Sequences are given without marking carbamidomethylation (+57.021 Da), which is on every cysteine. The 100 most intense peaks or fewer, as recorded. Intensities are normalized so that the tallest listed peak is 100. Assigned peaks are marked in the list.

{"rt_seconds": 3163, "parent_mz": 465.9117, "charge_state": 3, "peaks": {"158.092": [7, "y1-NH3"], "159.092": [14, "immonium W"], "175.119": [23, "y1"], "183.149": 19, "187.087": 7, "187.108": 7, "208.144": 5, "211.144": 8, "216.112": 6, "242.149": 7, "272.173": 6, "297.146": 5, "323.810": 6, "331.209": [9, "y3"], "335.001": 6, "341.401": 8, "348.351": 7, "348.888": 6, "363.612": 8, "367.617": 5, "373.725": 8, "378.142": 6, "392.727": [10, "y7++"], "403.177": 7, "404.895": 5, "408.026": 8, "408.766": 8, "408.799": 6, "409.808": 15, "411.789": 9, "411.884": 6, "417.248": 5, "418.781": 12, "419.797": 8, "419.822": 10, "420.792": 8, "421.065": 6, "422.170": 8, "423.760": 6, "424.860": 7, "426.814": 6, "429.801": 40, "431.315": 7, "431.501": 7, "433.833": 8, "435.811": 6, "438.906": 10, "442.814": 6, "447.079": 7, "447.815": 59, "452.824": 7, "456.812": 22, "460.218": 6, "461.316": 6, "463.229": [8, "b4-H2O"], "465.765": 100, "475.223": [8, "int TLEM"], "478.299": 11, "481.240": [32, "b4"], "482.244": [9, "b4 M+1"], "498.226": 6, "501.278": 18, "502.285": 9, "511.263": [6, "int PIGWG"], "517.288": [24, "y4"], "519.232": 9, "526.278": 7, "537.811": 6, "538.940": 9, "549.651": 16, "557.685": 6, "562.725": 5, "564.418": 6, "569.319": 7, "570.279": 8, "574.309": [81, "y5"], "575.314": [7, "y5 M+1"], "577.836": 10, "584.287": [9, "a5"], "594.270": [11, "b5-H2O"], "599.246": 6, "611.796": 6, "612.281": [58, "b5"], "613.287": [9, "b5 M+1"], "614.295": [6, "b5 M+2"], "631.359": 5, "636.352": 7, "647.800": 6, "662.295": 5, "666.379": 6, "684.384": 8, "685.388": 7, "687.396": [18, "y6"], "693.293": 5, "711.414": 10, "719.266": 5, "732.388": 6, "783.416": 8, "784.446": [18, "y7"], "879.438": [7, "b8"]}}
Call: HTLEMPIGWGVR
Confidence: 99%
Chemical formula: C63H98N18O16S
Calculated monoisotopic mass: 1394.7129 Da
Precursor mass error: +0.3 ppm
Share of listed intensity explained: 32%
Source protein: Uncharacterized protein (TGME49_288670, S8G821)
Position in protein: 466-477

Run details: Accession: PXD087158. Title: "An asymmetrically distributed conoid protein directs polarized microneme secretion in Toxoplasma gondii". The specimen is from Toxoplasma gondii ME49. The protease used was trypsin.